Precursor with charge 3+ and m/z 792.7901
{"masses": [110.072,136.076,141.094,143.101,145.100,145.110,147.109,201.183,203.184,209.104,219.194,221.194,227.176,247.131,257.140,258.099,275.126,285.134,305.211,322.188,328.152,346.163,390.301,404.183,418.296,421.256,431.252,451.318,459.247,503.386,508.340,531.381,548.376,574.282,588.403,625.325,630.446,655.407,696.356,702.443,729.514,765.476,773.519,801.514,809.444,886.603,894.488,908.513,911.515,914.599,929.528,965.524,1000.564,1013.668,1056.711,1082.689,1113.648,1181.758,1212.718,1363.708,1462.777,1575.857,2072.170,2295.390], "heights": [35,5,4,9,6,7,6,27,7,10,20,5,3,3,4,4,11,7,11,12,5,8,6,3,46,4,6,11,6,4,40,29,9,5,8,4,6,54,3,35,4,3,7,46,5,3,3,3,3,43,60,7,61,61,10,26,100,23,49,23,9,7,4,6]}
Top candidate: [iTRAQ8plex]-LLGNVLVC[Trioxidation]VLAHHFGK[iTRAQ8plex]
Assignment confidence: highly likely, 90%
Calculated monoisotopic mass: 2375.3609 Da; Mass error: -5.2 ppm; Measured neutral mass: 2375.348 Da; Residues whose order the peaks leave open: none
Assigned peaks: 110.072: H immonium; 209.104: int AH; 247.131: int HH-28; 257.140: int HF-28; 275.126: int HH; 285.134: int HF; 305.211: tag ion; 322.188: int LAH; 346.163: int AHH; 390.301: a1; 418.296: b1; 421.256: int VLAH; 451.318: y1; 459.247: int LAHH; 503.386: a2; 508.340: y2; 531.381: b2; 588.403: b3; 655.407: y3; 702.443: b4; 773.519: a5; 801.514: b5; 886.603: a6; 914.599: b6; 929.528: y5; 1000.564: y6; 1013.668: b7; 1113.648: y7; 1212.718: y8; 1363.708: y9; 1462.777: y10; 1575.857: y11

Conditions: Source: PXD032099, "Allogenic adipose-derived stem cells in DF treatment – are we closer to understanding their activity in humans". Species: Homo sapiens. Sample details: material: wound scraping; clinical group: neuropathic diabetic foot ulcer. Proteins were proteolysed with trypsin. The data come from Q Exactive. Peaks come from MaxQuant's processed lists, in which most multiply charged fragments are given as 1+.